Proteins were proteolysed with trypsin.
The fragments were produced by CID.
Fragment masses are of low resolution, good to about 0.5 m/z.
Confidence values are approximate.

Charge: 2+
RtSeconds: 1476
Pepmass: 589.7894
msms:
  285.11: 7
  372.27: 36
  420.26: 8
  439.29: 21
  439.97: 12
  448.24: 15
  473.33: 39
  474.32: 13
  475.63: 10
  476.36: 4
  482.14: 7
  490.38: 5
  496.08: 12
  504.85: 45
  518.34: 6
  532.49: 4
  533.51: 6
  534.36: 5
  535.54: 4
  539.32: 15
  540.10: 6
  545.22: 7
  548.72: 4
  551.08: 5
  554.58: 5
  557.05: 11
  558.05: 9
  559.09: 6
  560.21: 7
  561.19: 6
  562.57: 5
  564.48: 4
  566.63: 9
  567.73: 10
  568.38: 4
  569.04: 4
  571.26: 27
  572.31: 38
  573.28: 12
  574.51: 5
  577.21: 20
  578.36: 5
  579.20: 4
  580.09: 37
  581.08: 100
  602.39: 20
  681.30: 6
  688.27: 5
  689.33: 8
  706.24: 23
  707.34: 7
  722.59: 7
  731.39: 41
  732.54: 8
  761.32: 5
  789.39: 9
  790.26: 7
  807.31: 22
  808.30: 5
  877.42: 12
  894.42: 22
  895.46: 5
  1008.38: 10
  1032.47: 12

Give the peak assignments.
372.27,y_3 +PQK
473.33,y_4 +T
602.39,y_5 +E
731.39,y_6 +E
894.42,y_7 +Y
1008.38,y_8 +N
504.85,y_8++
285.11,b_3 +GLN
448.24,b_4 +Y
577.21,b_5 +E
706.24,b_6 +E
807.31,b_7 +T
1032.47,b_9 +PQ
877.42,y_7-NH3
560.21,b_5-NH3
688.27,b_6-H2O
689.33,b_6-NH3
789.39,b_7-H2O
420.26,a_4
581.08,precursor-H2O++
474.32,y_4 isotope
578.36,b_5 isotope
707.34,b_6 isotope
732.54,y_6 isotope
808.30,b_7 isotope
895.46,y_7 isotope

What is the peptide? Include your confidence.
GLNYEETPQK, 0.99

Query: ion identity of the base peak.
m/z: 581.08 | Ion: precursor-H2O++ | Description: the whole peptide after loss of water